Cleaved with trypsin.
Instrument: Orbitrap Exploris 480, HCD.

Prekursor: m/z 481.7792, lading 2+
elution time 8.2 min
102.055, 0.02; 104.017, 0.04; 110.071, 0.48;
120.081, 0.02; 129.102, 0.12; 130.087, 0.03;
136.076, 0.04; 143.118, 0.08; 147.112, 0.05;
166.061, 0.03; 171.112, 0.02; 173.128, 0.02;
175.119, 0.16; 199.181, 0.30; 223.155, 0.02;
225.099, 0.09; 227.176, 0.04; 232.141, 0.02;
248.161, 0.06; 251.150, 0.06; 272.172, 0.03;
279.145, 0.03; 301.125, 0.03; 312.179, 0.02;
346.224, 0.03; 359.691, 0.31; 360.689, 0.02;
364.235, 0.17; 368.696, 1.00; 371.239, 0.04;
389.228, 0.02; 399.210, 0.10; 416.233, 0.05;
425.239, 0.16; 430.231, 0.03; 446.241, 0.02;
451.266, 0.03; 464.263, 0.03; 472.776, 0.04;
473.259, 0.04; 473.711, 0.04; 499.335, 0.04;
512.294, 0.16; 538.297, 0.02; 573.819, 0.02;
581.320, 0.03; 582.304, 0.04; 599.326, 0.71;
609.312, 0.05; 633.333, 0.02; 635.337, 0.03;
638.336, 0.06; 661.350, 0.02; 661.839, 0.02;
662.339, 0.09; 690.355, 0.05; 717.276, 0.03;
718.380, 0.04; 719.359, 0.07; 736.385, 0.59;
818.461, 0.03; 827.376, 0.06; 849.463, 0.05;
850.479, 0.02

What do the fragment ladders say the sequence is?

The precursor at m/z 481.7792 with charge 2+ has a neutral mass of 961.544 Da.

y ions in order from the C-terminus, measured from water plus a proton (19.018):
y1 175.119: +156.101 = R
y2 312.179: +137.060 = H
y3 399.210: +87.031 = S
y4 512.294: +113.084 = L/I
y5 599.326: +87.032 = S
y6 736.385: +137.059 = H
y7 849.463: +113.078 = L/I
From the last y ion up to MH+: 113.09 = L/I

b series, N-terminal end first, starting from the mass of a proton (1.007):
b2 227.176: +226.169 = maybe L/I + L/I
b3 364.235: +137.059 = H
b4 451.266: +87.031 = S

Record: peptide IIHSLSHR, matched; mass 961.546 Da, calculated. Telling L from I takes more than these masses.

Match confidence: 99%
Peak labels: y1 = 175.119 | y2 = 312.179 | y3 = 399.210 | y4 = 512.294 | y5 = 599.326 | y6 = 736.385 | y6²⁺ = 368.696 | y7 = 849.463 | y7²⁺ = 425.239 | b2 = 227.176 | b3 = 364.235 | b4 = 451.266 | y5-H2O = 581.320 | y5-NH3 = 582.304 | y6-H2O = 718.380 | y6-NH3 = 719.359 | y6-H2O²⁺ = 359.691 | y7-H2O²⁺ = 416.233 | b3-H2O = 346.224 | a2 = 199.181 | prec-H2O²⁺ = 472.776 | IH-CO internal = 223.155 | HS internal = 225.099 | IH internal = 251.150 | imm(H) = 110.071